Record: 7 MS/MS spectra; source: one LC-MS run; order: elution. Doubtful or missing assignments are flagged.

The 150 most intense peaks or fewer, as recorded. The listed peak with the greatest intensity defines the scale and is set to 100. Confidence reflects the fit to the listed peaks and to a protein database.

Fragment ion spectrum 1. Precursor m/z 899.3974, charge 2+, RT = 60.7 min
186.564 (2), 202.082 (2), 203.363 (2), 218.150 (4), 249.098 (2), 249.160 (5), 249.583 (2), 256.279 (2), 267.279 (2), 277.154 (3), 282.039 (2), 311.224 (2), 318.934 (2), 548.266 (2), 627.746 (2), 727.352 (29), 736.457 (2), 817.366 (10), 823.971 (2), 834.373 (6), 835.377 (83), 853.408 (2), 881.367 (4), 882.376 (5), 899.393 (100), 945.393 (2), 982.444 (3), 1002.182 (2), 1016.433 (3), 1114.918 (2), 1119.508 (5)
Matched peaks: 218.150 = y2 +AK, 548.266 = y5 +SNE, 853.408 = y8 +AAY, 982.444 = y9 +E, 1119.508 = y10 +H, 277.154 = b2 +LY, 945.393 = b8, 1016.433 = b9 +A, 249.160 = a2, 899.393 = precursor++
Candidate peptides: {"LYEGSEHEAAYSNEAK": "90%"}
Precursor error: -2.8 ppm
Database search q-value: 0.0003
Order not shown by the fragments: L1-Y2, E3-E6, A10-Y11, S12-E14, A15-K16

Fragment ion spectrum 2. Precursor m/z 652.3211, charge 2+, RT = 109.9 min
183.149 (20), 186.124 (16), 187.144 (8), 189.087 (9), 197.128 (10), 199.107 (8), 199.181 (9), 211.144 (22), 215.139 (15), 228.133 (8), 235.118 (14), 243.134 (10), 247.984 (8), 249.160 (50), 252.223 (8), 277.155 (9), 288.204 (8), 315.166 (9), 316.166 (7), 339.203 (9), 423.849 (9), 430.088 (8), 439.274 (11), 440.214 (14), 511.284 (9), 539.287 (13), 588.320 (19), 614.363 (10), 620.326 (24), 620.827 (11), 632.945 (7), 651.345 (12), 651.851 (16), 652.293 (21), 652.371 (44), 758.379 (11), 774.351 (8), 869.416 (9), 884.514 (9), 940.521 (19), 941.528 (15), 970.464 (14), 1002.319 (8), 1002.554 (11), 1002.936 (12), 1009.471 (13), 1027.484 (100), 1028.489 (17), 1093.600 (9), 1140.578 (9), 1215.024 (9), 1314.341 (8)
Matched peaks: 869.416 = y6, 970.464 = y7 +T, 1027.484 = y8 +G, 1140.578 = y9 +L, 277.155 = b2 +YL, 1009.471 = y8-H2O, 249.160 = a2, 1028.489 = y8 isotope
Candidate peptides: {"YLGTW[Dioxidation]YEIAR": "35%"}

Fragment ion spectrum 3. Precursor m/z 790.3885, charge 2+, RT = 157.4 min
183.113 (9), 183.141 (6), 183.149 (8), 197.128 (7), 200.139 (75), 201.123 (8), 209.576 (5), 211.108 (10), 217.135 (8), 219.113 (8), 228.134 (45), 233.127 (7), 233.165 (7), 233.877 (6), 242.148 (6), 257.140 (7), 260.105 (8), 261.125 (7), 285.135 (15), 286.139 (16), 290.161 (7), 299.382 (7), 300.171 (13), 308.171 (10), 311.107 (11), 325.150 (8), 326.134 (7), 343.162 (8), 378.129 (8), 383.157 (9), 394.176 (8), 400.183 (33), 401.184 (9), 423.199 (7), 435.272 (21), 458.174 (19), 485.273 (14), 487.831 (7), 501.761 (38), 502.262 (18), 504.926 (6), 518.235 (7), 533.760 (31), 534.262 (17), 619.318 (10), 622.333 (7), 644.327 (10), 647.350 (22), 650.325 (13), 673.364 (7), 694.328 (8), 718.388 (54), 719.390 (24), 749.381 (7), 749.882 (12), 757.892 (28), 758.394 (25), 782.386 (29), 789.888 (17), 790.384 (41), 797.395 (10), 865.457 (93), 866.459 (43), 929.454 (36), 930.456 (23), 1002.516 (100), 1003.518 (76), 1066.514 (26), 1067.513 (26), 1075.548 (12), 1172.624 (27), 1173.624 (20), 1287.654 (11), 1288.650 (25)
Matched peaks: 435.272 = y3 +FLR, 782.386 = y6 +AM[Oxidation]E, 929.454 = y7 +F, 1066.514 = y8 +H, 533.760 = y8++, 228.134 = b2 +NL, 343.162 = b3 +D, 400.183 = b4 +G, 650.325 = b6 +IH, 797.395 = b7 +F, 647.350 = y5-CH4SO, 694.328 = y5-NH3, 718.388 = y6-CH4SO, 865.457 = y7-CH4SO, 1002.516 = y8-CH4SO, 501.761 = y8-CH4SO++, 1172.624 = y10-CH4SO, 1287.654 = y11-CH4SO, 211.108 = b2-NH3, 325.150 = b3-H2O, 326.134 = b3-NH3, 383.157 = b4-NH3, 200.139 = a2, 622.333 = a6, 757.892 = precursor-CH4SO++, 789.888 = precursor++, 286.139 = int. LDG, 308.171 = int. GIH, 423.199 = int. DGIH, 401.184 = b4 isotope, 502.262 = y8-CH4SO++ isotope, 534.262 = y8++ isotope, 719.390 = y6-CH4SO isotope, 758.394 = precursor-CH4SO++ isotope, 790.384 = precursor++ isotope, 866.459 = y7-CH4SO isotope, 930.456 = y7 isotope, 1003.518 = y8-CH4SO isotope, 1067.513 = y8 isotope, 1173.624 = y10-CH4SO isotope, 1288.650 = y11-CH4SO isotope
Candidate peptides: {"NLDGIHFAM[Oxidation]EFLR isolated at M+1": "99%"}
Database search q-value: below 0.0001
Order not shown by the fragments: N1-L2, A8-E10, F11-R13

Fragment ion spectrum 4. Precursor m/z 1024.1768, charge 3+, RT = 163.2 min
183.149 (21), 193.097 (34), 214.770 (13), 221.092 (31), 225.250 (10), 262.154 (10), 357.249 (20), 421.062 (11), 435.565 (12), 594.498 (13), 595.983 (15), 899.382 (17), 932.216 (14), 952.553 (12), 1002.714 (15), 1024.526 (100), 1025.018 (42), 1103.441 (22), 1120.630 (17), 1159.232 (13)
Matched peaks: 357.249 = y3 +PIK, 1120.630 = y10, 221.092 = b2 +GY, 193.097 = a2
Candidate peptides: {"GYVPAEENRSDGM[Oxidation]PIGFIAIDSIYTPIK isolated at M+1": "35%", "GYVPAEEN[Deamidated]RSDGM[Oxidation]PIGFIAIDSIYTPIK": "20%"}
Deamidation and a 13C precursor both add about 1 Da.

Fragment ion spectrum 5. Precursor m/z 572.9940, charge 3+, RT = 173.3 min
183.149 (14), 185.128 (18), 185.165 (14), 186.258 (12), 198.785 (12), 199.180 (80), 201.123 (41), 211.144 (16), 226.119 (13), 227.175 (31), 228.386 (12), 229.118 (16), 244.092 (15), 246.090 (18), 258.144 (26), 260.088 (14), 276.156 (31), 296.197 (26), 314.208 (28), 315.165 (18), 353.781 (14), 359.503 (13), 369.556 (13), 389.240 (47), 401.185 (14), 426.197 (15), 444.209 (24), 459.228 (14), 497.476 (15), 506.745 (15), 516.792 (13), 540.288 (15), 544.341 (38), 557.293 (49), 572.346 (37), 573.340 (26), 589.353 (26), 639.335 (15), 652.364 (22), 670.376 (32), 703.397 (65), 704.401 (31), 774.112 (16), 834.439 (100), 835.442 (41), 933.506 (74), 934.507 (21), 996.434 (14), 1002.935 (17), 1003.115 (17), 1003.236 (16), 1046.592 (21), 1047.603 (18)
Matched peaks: 276.156 = y2 +EK, 389.240 = y3 +L, 589.353 = y5 +SL, 703.397 = y6 +N, 834.439 = y7 +M, 933.506 = y8 +V, 1046.592 = y9 +L, 227.175 = b2 +LI, 557.293 = b6, 670.376 = b7 +L, 258.144 = y2-H2O, 652.364 = b7-H2O, 199.180 = a2, 185.128 = int. IA, 201.123 = int. SL, 244.092 = int. AGD, 246.090 = int. MN, 260.088 = int. GDS, 296.197 = int. SLL-H2O, 314.208 = int. SLL, 315.165 = int. NSL, 704.401 = y6 isotope, 835.442 = y7 isotope, 934.507 = y8 isotope, 1047.603 = y9 isotope
Candidate peptides: {"LIAGDSLLVMNSLLEK isolated at M+1": "99%"}
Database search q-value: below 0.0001
Order not shown by the fragments: A3-S6, S12-L13, E15-K16

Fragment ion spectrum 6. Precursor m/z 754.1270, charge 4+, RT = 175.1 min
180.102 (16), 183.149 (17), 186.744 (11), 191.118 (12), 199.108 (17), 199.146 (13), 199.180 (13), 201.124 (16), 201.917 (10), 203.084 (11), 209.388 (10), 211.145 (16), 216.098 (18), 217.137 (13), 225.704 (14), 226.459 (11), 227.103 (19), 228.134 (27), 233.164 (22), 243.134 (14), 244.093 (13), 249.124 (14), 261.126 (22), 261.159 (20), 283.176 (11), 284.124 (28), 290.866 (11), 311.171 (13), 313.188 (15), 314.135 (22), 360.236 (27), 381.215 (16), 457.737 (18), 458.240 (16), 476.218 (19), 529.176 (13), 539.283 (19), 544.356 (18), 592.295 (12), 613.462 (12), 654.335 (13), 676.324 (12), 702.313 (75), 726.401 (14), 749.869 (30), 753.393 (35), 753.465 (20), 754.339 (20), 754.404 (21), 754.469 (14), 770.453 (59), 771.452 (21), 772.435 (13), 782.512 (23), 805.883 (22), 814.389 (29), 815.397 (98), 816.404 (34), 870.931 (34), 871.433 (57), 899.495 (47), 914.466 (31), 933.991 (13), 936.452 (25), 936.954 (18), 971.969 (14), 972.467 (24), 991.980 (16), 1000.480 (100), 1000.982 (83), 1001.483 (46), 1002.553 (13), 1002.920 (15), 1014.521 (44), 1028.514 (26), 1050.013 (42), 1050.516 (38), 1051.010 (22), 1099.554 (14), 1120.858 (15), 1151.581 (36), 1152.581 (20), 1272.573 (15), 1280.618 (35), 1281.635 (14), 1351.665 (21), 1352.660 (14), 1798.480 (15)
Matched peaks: 360.236 = y3 +GKR, 544.356 = y5 +AI, 770.453 = y7 +PE, 899.495 = y8 +E, 1014.521 = y9 +D, 1151.581 = y10 +H, 1280.618 = y11 +E, 1351.665 = y12 +A, 749.869 = y13++ +F, 814.389 = y14++ +E, 870.931 = y15++ +L, 936.452 = y16++ +M, 971.969 = y17++ +A, 1000.480 = y18++ +G, 1050.013 = y19++ +V, 1099.554 = y20++ +V, 261.126 = b2 +LM[Oxidation], 476.218 = b4 +QS, 702.313 = b6 +PE, 815.397 = b7 +I, 914.466 = b8 +V, 805.883 = y14-NH3++, 199.108 = int. PE-CO, 199.146 = int. VV, 203.084 = int. AM, 216.098 = int. QS, 227.103 = int. PE, 228.134 = int. VGA, 243.134 = int. EI, 314.135 = int. SPE, 771.452 = y7 isotope, 816.404 = b7 isotope, 871.433 = y15++ isotope, 936.954 = y16++ isotope, 972.467 = y17++ isotope, 1000.982 = y18++ isotope, 1001.483 = y18++ 2nd isotope, 1050.516 = y19++ isotope, 1051.010 = y19++ 2nd isotope, 1152.581 = y10 isotope, 1352.660 = y12 isotope
Candidate peptides: {"LM[Oxidation]QSPEIVVGAMLEFAEHDEPEAIGKR isolated at M+1": "99%"}
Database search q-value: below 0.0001
Order not shown by the fragments: L1-M2, Q3-S4, P5-E6, P21-E22, A23-I24, G25-R27

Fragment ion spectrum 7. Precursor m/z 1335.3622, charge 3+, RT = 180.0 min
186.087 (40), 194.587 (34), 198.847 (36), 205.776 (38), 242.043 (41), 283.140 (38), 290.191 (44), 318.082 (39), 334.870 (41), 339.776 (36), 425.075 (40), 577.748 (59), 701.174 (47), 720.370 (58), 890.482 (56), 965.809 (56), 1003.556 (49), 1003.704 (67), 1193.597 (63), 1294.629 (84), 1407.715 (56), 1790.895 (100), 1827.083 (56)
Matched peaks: 720.370 = y6, 890.482 = y8 +AV, 1294.629 = y12, 1407.715 = y13 +I, 1790.895 = y17, 283.140 = int. PGQ
Candidate peptides: {"VYNQTALISPIDGQVIVSSLNPGQTITTSDAVMVLSDR isolated at M+1": "55%"}

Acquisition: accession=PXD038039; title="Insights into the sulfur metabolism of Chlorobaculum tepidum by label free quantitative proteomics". Sampled organism(s): Chlorobaculum tepidum TLS. The sample: material: whole cell lysate; time: 40 hours post incubation. enzyme=trypsin. The fragments were produced by HCD.